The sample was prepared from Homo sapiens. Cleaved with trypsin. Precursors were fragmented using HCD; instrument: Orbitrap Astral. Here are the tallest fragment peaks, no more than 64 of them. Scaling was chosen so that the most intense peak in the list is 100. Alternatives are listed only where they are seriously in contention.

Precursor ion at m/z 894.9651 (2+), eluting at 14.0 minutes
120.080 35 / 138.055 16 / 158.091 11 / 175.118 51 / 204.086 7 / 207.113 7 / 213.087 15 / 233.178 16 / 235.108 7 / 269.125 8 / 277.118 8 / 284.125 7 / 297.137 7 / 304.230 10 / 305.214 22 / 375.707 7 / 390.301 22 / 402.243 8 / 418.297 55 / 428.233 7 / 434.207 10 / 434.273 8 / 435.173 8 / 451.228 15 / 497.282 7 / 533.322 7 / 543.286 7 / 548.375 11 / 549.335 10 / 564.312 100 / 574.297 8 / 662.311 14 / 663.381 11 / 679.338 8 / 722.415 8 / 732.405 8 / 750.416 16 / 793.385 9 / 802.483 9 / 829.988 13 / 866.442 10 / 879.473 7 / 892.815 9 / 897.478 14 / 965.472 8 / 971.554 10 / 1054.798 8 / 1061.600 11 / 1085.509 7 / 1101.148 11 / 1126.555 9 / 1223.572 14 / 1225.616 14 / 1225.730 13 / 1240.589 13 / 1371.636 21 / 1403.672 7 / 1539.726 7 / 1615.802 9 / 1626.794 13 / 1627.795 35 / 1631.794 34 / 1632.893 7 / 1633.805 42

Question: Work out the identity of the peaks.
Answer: 175.118: y1 +R | 451.228: y3 +FE | 564.312: y4 +I | 679.338: y5 +D | 793.385: y6 +N | 1126.555: y9 +SFV | 1240.589: y10 +N | 1371.636: y11 +M | 418.297: b1 +[TMTpro]-I | 549.335: b2 +M | 663.381: b3 +N | 750.416: b4 +S | 897.478: b5 +F | 1225.616: b8 +VND | 158.091: y1-17 | 434.207: y3-17 | 662.311: y5-17 | 1223.572: y10-17 | 732.405: b4-18 | 879.473: b5-18 | 390.301: a1 | 722.415: a4 | 207.113: internal SF-28 | 235.108: internal SF | 277.118: internal FE | 120.080: imm(F) | 305.214: tag ion

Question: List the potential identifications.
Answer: [TMTpro]-IMNSFVNDIFER
Confidence in the match: high

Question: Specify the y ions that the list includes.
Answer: y1, y3, y4, y5, y6, y9, y10 and y11.

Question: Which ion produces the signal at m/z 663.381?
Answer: The peak at m/z 663.381 belongs to b3, i.e. the first 3 residues (IMN), charge 1+.